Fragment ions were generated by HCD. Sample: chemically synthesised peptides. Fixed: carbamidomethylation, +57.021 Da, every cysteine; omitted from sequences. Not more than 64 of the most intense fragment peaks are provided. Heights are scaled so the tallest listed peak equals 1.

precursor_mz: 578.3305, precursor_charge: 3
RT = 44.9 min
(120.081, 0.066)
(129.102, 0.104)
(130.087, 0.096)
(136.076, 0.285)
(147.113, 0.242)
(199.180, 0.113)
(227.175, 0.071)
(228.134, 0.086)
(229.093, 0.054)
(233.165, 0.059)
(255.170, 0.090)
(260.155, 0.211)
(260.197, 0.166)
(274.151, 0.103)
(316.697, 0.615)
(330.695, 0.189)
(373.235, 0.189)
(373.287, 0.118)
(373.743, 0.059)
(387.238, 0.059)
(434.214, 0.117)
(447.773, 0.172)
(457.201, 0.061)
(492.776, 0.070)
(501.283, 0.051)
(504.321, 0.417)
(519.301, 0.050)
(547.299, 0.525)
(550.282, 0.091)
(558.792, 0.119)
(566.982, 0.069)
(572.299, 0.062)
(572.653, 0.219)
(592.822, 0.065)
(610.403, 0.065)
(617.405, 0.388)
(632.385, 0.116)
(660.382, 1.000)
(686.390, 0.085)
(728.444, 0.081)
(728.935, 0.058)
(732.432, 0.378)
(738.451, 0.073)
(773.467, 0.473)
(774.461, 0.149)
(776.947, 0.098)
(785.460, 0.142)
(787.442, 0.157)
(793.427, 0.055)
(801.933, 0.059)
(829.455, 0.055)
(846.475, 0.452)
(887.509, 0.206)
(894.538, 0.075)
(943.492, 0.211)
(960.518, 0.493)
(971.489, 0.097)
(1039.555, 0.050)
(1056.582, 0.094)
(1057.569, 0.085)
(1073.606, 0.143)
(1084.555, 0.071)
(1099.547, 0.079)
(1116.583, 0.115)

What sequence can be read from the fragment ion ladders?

For precursor m/z 578.3305 and charge 3+: neutral mass 1731.970 Da.

y-ion ladder, read starting at the C-terminus, from H2O plus a proton (19.018):
y1 147.113: +128.095 = K
y2 260.197: +113.084 = L/I
y4 504.321: +244.124 = a mass that would fit F + P, or L/I + M
y5 617.405: +113.084 = L/I
y6 732.432: +115.027 = D
y7 846.475: +114.043 = N
y8 960.518: +114.043 = N
y9 1073.606: +113.088 = L/I
Taking the last y ion from MH+ leaves 659.37 = a stretch that the mass alone does not identify

b ladder, starting at 1.007 for a proton, read from the N-terminus:
b? 434.214: +433.207 = a stretch that the mass alone does not identify
b? 547.299: +113.085 = L/I
b? 660.382: +113.083 = L/I
b? 773.467: +113.085 = L/I
b? 887.509: +114.042 = N
b? 1116.583: +229.074 = a mass that would fit D + N

Together the steps give [433.207]LLLNNDL[244.124]LK, with each open stretch written as its mass. L is written for L/I.

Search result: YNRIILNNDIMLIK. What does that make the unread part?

YNR weighs 433.207, for the gap of 433.207.
ML weighs 244.125, for the gap of 244.124.
The peptide's calculated mass is 1731.971 Da.

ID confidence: 0.99
Annotated peaks: 129.102 -> y1-H2O | 130.087 -> y1-NH3 | 136.076 -> Y immonium | 147.113 -> y1 | 199.180 -> int. II-CO | 227.175 -> int. II | 228.134 -> int. LN | 229.093 -> int. NN | 260.197 -> y2 | 274.151 -> b4 2+ | 330.695 -> b5 2+ | 387.238 -> b6 2+ | 434.214 -> b3 | 457.201 -> int. LNND | 501.283 -> b8 2+ | 504.321 -> y4 | 519.301 -> a4 | 547.299 -> b4 | 550.282 -> b9-NH3 2+ | 558.792 -> b9 2+ | 572.653 -> precursor-NH3 3+ | 617.405 -> y5 | 632.385 -> a5 | 660.382 -> b5 | 728.444 -> y12 2+ | 732.432 -> y6 | 773.467 -> b6 | 776.947 -> y13-NH3 2+ | 785.460 -> y13 2+ | 829.455 -> y7-NH3 | 846.475 -> y7 | 887.509 -> b7 | 943.492 -> y8-NH3 | 960.518 -> y8 | 1056.582 -> y9-NH3 | 1073.606 -> y9 | 1099.547 -> b9-NH3 | 1116.583 -> b9